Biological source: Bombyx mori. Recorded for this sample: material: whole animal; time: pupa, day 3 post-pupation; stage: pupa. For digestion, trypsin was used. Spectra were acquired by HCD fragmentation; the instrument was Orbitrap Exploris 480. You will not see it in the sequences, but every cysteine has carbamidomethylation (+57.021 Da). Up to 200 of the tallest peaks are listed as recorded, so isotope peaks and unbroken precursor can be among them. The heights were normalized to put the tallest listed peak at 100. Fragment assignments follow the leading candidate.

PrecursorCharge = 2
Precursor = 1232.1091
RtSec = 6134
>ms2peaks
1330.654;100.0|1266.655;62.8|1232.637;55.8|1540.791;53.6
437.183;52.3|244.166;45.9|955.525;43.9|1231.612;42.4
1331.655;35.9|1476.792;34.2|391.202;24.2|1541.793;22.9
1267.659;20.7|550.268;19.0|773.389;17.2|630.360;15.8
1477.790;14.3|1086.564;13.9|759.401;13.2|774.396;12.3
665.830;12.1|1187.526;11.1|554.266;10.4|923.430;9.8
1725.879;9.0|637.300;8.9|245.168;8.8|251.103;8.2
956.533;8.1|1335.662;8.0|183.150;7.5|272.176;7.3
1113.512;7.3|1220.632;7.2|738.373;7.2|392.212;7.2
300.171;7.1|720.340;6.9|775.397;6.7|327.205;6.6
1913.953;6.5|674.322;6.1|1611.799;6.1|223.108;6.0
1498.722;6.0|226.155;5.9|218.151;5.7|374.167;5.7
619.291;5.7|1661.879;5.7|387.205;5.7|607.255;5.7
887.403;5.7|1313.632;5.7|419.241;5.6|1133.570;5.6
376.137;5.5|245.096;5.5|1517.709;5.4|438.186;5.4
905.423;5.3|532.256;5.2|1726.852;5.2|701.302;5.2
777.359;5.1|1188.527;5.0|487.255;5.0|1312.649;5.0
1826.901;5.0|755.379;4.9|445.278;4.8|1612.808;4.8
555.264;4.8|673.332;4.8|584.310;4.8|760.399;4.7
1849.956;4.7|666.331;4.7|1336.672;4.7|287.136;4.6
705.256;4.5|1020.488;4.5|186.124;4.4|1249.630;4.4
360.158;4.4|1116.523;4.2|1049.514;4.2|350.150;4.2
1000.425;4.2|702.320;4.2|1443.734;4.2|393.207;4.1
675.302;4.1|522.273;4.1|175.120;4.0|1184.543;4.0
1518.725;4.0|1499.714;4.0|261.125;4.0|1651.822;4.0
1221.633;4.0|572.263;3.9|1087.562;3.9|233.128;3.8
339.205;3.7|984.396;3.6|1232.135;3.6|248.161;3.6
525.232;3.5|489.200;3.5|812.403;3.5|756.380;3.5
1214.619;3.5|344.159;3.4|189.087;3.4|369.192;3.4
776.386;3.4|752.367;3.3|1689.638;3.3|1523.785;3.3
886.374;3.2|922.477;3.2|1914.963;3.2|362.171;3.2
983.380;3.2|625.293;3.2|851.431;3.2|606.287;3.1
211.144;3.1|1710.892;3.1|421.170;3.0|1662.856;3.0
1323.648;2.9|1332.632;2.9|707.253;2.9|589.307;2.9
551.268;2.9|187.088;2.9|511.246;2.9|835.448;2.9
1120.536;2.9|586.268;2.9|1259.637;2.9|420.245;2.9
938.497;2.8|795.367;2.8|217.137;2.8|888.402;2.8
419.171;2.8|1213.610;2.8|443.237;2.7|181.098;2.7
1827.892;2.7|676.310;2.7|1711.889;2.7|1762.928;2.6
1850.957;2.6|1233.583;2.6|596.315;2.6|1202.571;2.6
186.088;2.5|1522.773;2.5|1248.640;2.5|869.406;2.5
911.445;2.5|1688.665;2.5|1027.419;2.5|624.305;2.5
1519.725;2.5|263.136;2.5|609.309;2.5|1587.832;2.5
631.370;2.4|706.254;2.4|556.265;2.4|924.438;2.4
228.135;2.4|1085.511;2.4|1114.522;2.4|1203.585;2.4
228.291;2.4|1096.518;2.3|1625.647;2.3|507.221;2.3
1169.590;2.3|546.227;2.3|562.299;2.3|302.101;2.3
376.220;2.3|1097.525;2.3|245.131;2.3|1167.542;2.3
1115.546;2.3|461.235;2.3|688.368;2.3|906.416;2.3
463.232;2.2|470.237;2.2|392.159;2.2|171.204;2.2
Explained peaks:
y2	218.15
y4	445.28
y6	630.36
y7	759.40
y9	955.53
y10	1086.56
y12	1330.65
y12 2+	665.83
y13	1443.73
y14	1540.79
y16	1725.88
y18	1913.95
b2	251.10
b3	437.18
b4	550.27
b5	637.30
b7	795.37
b8	923.43
b9	1020.49
b10	1133.57
y9-NH3	938.50
y12-CH4SO	1266.66
y12-H2O	1312.65
y12-NH3	1313.63
y14-CH4SO	1476.79
y14-H2O	1522.77
y15-NH3	1651.82
y16-CH4SO	1661.88
y17-CH4SO	1762.93
y18-CH4SO	1849.96
b3-H2O	419.17
b4-H2O	532.26
b5-H2O	619.29
b6-H2O	720.34
b7-H2O	777.36
b8-H2O	905.42
b10-H2O	1115.55
a2	223.11
a4	522.27
a5	609.31
int PI-CO	183.15
int GQ	186.09
int ST	189.09
int PI	211.14
int NI	228.14
int PM(ox)	245.10
int WL-CO	272.18
int TGQ	287.14
int WL	300.17
int QPI	339.21
int YW	350.15
int WLS-H2O	369.19
int STGQ	374.17
int PM(ox)M	376.14
int WLS	387.21
int PVEGQN	625.29
int PM(ox)MPVE	701.30
b3 iso1	438.19
b4 iso1	551.27
y12 2+ iso1	666.33
y7 iso1	760.40
b8 iso1	924.44
y9 iso1	956.53
y10 iso1	1087.56
y12-CH4SO iso1	1267.66
y12 iso1	1331.66
y14-CH4SO iso1	1477.79
y14-H2O iso1	1523.79
y14 iso1	1541.79
y18-CH4SO iso1	1850.96
y18 iso1	1914.96
Putative peptide: SYWLSTGQPIPM(ox)MPVEGQNIAK (confidence 0.98)
Theoretical neutral mass: 2462.1974 Da
Share of listed intensity explained: 54%
Bond coverage: 15 of 21
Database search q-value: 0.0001
Protein: Collagen IV NC1 domain-containing protein (692625, A0A8R2M9X2)
Organism: Bombyx mori
Stretches of unproven order: S1-Y2, P11-M12, P14-V15, G17-Q18, N19-I20, A21-K22